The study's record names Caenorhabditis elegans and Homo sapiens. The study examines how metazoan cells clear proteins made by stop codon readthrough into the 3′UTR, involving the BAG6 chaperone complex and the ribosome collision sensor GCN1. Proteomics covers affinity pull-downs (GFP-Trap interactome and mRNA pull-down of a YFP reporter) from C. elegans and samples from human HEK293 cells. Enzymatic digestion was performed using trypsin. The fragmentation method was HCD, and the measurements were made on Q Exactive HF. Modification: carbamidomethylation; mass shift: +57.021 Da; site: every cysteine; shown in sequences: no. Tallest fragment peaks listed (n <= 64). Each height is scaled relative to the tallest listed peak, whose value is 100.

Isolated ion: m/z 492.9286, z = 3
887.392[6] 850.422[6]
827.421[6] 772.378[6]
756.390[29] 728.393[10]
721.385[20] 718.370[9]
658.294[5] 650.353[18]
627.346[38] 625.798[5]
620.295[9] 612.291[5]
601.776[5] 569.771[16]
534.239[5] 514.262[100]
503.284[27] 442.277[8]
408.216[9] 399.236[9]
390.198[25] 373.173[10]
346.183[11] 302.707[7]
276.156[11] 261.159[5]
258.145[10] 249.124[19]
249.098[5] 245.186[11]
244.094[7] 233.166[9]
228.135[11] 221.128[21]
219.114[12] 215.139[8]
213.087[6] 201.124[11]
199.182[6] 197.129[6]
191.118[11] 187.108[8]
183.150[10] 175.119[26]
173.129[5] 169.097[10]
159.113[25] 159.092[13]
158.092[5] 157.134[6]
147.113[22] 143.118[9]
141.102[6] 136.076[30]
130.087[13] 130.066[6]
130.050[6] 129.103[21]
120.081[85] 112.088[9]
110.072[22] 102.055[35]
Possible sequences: {"RIEDLEAFLNEK": "secure, 99%"}
PTMs: none | Theoretical neutral mass: 1475.7620 Da | Precursor error: +1.3 ppm | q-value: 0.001 | From protein: Large ribosomal subunit protein eL22 (rpl-22, P52819) | Residues: 37-48 | Peptide ends: one end was not made by the enzyme | Order not shown by the fragments: R1-E3
Fragment assignments: 102.06 (E immonium); 112.09 (R-NH3 immonium); 120.08 (F immonium); 129.10 (y1-H2O); 130.07 (y2-NH3^2); 130.09 (y1-NH3); 147.11 (y1); 191.12 (b3-H2O^2); 219.11 (AF internal); 228.14 (LN internal); 233.17 (FL-CO internal); 244.09 (NE internal); 249.12 (b4-NH3^2); 258.15 (y2-H2O); 261.16 (FL internal); 276.16 (y2); 373.17 (y3-NH3); 390.20 (y3); 399.24 (b3); 503.28 (y4); 514.26 (b4); 627.35 (b5); 650.35 (y5); 721.39 (y6); 728.39 (a6); 756.39 (b6); 827.42 (b7)